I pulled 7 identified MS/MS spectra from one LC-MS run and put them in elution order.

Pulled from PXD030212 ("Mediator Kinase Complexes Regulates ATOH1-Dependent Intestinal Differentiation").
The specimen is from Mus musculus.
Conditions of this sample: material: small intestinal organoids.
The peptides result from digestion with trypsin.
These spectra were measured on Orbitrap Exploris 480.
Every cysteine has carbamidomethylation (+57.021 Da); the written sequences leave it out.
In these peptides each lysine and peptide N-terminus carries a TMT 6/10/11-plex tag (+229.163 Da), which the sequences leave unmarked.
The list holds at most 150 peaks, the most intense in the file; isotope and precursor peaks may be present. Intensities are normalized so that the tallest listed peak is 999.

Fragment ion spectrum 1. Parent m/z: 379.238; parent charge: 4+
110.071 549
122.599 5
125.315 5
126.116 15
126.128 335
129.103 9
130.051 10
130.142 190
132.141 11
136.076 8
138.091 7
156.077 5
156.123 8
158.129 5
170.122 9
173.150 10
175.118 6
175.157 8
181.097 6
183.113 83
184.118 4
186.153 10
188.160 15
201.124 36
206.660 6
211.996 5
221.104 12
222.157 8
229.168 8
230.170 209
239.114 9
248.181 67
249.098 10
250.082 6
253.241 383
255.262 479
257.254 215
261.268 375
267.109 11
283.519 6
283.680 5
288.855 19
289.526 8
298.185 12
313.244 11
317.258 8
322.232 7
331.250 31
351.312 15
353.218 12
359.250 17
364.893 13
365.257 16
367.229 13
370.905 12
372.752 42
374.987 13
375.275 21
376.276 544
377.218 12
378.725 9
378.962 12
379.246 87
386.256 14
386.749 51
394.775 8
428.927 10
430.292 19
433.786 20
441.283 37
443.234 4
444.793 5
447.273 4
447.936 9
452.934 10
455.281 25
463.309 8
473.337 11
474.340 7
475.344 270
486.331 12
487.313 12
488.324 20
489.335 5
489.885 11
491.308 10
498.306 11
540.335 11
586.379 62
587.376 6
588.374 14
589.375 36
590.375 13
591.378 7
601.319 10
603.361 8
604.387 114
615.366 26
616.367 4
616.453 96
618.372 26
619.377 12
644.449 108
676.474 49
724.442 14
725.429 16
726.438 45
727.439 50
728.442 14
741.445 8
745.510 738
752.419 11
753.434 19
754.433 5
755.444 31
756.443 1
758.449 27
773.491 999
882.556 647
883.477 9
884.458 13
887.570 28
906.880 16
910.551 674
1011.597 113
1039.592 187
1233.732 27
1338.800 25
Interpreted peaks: 376.276 y1 +K, 475.344 y2 +V, 604.387 y3 +E, 741.445 y4 +H, 644.449 b2 +GK, 773.491 b3 +E, 910.551 b4 +H, 1039.592 b5 +E, 359.250 y1-NH3, 586.379 y3-H2O, 616.453 a2, 882.556 a4, 1011.597 a5, 239.114 internal EH-CO, 249.098 internal EH-H2O, 267.109 internal EH, 110.071 immonium H, 230.170 whole tag, 126.116 tag reporter, 126.128 tag reporter, 130.142 tag reporter
Candidates, best first:
1. GKEHEVK [highly likely, 95%]
Modified residues: only the fixed ones | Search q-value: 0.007 | Source protein: Laminin subunit gamma-1 (Lamc1, P02468)

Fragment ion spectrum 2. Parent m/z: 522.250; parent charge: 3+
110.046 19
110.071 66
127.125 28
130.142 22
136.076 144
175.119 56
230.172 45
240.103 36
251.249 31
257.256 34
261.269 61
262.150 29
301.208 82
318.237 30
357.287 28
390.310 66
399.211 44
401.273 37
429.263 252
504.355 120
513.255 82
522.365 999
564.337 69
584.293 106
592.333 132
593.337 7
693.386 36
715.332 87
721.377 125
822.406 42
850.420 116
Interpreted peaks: 175.119 y1 +R, 262.150 y2 +S, 399.211 y3 +H, 513.255 y4 +N, 584.293 y5 +A, 715.332 y6 +M, 301.208 b1 +A, 429.263 b2 +Q, 592.333 b3 +Y, 721.377 b4 +E, 850.420 b5 +E, 401.273 a2, 564.337 a3, 110.071 immonium H, 136.076 immonium Y, 230.172 whole tag, 127.125 tag reporter, 130.142 tag reporter, 593.337 b3 M+1
Candidates, best first:
1. AQYEEMANHSR [almost certain, 99%]
Modified residues: only the fixed ones | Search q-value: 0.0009 | Source protein: Keratin, type II cytoskeletal 7 (Krt7, Q9DCV7)

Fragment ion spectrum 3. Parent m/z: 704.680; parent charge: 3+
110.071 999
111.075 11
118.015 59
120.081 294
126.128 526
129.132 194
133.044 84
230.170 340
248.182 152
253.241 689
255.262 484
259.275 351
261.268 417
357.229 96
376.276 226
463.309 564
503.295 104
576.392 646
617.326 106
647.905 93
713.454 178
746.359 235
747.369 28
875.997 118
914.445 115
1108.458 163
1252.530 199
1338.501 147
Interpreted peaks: 376.276 y1 +K, 463.309 y2 +S, 576.392 y3 +L, 713.454 y4 +H, 357.229 y4++, 503.295 b2 +LC, 617.326 b3 +N, 746.359 b4 +E, 1108.458 b7 +CSD, 1252.530 b9 +GS, 110.071 immonium H, 120.081 immonium F, 133.044 immonium C(cam), 230.170 whole tag, 126.128 tag reporter, 129.132 tag reporter, 111.075 immonium H M+1, 747.369 b4 M+1
Candidates, best first:
1. LCNECSDGSFHLSK [almost certain, 99%]
Modified residues: only the fixed ones | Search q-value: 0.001 | Source protein: Basement membrane-specific heparan sulfate proteoglycan core protein (Hspg2, Q05793)

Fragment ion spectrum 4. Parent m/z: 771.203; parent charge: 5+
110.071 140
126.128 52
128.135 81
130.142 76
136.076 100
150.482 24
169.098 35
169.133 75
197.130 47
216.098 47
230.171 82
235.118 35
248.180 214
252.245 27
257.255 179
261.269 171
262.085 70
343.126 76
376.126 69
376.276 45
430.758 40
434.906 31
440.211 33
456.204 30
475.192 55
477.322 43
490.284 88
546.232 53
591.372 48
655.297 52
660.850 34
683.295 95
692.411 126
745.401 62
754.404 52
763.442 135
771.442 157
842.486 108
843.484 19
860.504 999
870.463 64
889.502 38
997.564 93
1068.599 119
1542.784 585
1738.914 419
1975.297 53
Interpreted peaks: 376.276 y1 +K, 477.322 y2 +T, 591.372 y3 +N, 692.411 y4 +T, 763.442 y5 +A, 860.504 y6 +P, 430.758 y6++, 997.564 y7 +H, 1068.599 y8 +A, 1542.784 y12, 1738.914 y14 +PV, 842.486 y6-H2O, 490.284 y7-H2O++, 169.098 internal PA, 169.133 internal PV-CO, 197.130 internal PV, 216.098 internal SQ, 235.118 internal HP, 262.085 internal TC, 376.126 internal TCN, 110.071 immonium H, 136.076 immonium Y, 230.171 whole tag, 126.128 tag reporter, 128.135 tag reporter, 130.142 tag reporter, 843.484 y6-H2O M+1
Candidates, best first:
1. QSSGLYSLSSVVSVTSSSQPVTCNVAHPATNTK [highly likely, 90%]
Modified residues: only the fixed ones | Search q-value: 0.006

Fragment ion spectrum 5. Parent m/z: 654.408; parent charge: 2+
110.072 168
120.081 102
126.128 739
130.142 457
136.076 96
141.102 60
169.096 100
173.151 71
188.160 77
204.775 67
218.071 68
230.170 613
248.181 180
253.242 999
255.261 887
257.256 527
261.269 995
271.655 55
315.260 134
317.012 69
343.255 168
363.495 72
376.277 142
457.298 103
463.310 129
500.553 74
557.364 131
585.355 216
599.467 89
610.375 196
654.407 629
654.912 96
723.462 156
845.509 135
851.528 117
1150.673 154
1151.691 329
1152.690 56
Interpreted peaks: 376.277 y1 +K, 463.310 y2 +S, 610.375 y3 +F, 723.462 y4 +L, 851.528 y5 +Q, 343.255 b1 +L, 457.298 b2 +N, 585.355 b3 +Q, 845.509 b5 +LF, 315.260 a1, 557.364 a3, 654.407 parent++, 120.081 immonium F, 230.170 whole tag, 126.128 tag reporter, 130.142 tag reporter, 654.912 parent++ M+1
Candidates, best first:
1. LNQLFSK [almost certain, 99%]
Modified residues: only the fixed ones | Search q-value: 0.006 | Source protein: Unconventional myosin-Ia (Myo1a, O88329)

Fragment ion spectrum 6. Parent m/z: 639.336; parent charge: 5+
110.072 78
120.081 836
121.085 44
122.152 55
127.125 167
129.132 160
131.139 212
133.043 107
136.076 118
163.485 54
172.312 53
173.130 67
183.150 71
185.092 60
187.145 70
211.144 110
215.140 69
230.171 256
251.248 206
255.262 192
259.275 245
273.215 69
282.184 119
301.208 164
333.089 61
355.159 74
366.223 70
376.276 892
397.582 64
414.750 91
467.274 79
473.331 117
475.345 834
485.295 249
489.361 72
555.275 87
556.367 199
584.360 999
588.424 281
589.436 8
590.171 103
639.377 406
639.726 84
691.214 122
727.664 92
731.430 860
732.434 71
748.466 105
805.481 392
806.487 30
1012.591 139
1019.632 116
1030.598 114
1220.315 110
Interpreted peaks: 376.276 y1 +K, 475.345 y2 +V, 588.424 y3 +L, 748.466 y4 +C, 805.481 y5 +G, 301.208 b1 +A, 485.295 b3 +PS, 584.360 b4 +V, 731.430 b5 +F, 1012.591 b8 +PLA, 366.223 y4-NH3++, 273.215 a1, 556.367 a4, 183.150 internal PL-CO, 185.092 internal PS, 187.145 internal TL-CO, 211.144 internal PL, 215.140 internal TL, 282.184 internal PLA, 333.089 internal CGD, 590.171 internal PCCGD, 691.214 internal PCCGDT, 120.081 immonium F, 133.043 immonium C(cam), 230.171 whole tag, 127.125 tag reporter, 129.132 tag reporter, 131.139 tag reporter, 121.085 immonium F M+1, 732.434 b5 M+1, 806.487 y5 M+1
Candidates, best first:
1. APSVFPLAPCCGDTPSSTVTLGCLVK [highly likely, 90%]
Modified residues: only the fixed ones | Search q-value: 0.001

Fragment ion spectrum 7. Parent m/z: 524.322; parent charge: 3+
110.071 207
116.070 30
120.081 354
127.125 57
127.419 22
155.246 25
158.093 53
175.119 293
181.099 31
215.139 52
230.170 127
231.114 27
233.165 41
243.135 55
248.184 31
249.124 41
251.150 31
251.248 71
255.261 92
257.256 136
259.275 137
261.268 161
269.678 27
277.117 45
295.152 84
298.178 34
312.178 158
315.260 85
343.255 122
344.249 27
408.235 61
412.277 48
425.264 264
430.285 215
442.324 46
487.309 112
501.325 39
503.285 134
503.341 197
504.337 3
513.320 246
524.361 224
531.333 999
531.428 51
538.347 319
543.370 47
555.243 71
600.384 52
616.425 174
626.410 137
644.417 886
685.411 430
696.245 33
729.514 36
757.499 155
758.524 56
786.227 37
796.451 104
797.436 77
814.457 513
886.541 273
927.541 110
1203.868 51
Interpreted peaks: 175.119 y1 +R, 312.178 y2 +H, 425.264 y3 +L, 538.347 y4 +L, 269.678 y4++, 685.411 y5 +F, 814.457 y6 +E, 927.541 y7 +I, 343.255 b1 +L, 430.285 b2 +S, 531.333 b3 +T, 644.417 b4 +L, 757.499 b5 +I, 886.541 b6 +E, 158.093 y1-NH3, 295.152 y2-NH3, 408.235 y3-NH3, 796.451 y6-H2O, 797.436 y6-NH3, 412.277 b2-H2O, 513.320 b3-H2O, 626.410 b4-H2O, 315.260 a1, 503.341 a3, 616.425 a4, 215.139 internal TL, 243.135 internal IE, 249.124 internal EF-CO, 251.150 internal LH, 277.117 internal EF, 503.285 internal LIEF, 110.071 immonium H, 120.081 immonium F, 230.170 whole tag, 127.125 tag reporter
Candidates, best first:
1. LSTLIEFLLHR [almost certain, 99%]
Modified residues: only the fixed ones | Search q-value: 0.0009 | Source protein: Mediator of RNA polymerase II transcription subunit 14 (Med14, A2ABV5)